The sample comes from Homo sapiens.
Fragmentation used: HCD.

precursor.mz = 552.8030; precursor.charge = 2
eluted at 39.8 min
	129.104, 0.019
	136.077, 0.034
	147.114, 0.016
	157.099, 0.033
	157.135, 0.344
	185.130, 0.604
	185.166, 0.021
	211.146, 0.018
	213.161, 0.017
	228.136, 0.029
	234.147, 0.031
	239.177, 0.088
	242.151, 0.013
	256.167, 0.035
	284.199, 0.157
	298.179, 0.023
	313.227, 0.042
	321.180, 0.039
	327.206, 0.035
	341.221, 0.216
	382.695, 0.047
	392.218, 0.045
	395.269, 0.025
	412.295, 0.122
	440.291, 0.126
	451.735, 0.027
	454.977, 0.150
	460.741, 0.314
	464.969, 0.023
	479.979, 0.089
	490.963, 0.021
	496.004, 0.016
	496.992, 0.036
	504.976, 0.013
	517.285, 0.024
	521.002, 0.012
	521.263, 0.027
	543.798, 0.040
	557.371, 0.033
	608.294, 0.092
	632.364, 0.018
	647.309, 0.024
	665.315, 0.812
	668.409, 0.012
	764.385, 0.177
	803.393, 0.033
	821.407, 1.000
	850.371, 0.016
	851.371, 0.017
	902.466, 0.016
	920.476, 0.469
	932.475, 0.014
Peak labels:
147.114	y1 +K
234.147	y2 +S
321.180	y3 +S
392.218	y4 +A
521.263	y5 +E
608.294	y6 +S
665.315	y7 +G
764.385	y8 +V
382.695	y8++
821.407	y9 +G
920.476	y10 +V
460.741	y10++
517.285	y11++ +L
185.130	b2 +AL
284.199	b3 +V
341.221	b4 +G
440.291	b5 +V
129.104	y1-H2O
647.309	y7-H2O
803.393	y9-H2O
902.466	y10-H2O
451.735	y10-H2O++
157.135	a2
313.227	a4
412.295	a5
543.798	p-H2O++
157.099	int. VG
185.166	int. LV-CO
213.161	int. LV
256.167	int. VGV
Peptide matches:
1. ALVGVGSEASSK 99%
PTMs: none
Chemical formula: C46H81N13O18
Backbone bonds with an ion: 11 of 11
Neutral mass: 1103.591 Da